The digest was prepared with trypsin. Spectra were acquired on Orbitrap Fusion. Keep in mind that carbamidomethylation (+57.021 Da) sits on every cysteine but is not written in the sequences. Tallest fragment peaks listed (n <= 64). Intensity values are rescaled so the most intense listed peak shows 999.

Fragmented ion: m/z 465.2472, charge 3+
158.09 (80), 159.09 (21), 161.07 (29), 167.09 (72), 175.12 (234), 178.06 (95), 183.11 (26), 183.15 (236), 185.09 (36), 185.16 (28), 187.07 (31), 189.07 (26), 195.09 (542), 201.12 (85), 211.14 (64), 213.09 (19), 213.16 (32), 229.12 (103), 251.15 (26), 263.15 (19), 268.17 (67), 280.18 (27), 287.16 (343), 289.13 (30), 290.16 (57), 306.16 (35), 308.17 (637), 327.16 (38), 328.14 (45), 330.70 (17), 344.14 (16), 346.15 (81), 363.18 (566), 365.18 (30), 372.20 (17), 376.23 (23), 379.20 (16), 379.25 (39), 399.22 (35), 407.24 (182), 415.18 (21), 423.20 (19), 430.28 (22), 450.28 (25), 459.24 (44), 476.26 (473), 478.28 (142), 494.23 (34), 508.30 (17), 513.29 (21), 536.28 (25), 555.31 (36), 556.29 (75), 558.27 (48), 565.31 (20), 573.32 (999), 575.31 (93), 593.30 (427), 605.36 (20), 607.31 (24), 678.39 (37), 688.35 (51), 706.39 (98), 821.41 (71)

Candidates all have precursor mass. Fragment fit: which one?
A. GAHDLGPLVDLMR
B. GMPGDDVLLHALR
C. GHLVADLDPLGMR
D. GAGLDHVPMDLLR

Choose C, GHLVADLDPLGMR. b and y ions with a match: 3 for A, 2 for B, 14 for C and 1 for D.

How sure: 99%
Marked peaks: y1-NH3 = 158.09, internal GM-CO = 161.07, a2 = 167.09, y1 = 175.12, internal PL-CO = 183.15, internal DP-CO = 185.09, internal LV-CO = 185.16, internal AD = 187.07, internal GM = 189.07, b2 = 195.09, internal DL-CO = 201.12, internal PL = 211.14, internal DP = 213.09, internal LV = 213.16, internal DL = 229.12, internal HL = 251.15, internal PLG = 268.17, a3 = 280.18, y5++ = 287.16, y2-NH3 = 289.13, b3-H2O = 290.16, y2 = 306.16, b3 = 308.17, internal DLD = 344.14, y3-NH3 = 346.15, y3 = 363.18, internal LVAD = 399.22, b4 = 407.24, internal ADLD = 415.18, a5 = 450.28, p-H2O+++ = 459.24, y4 = 476.26, b5 = 478.28, y5-NH3 = 556.29, a6 = 565.31, y5 = 573.32, b6 = 593.30, a7 = 678.39, y6 = 688.35, b7 = 706.39, b8 = 821.41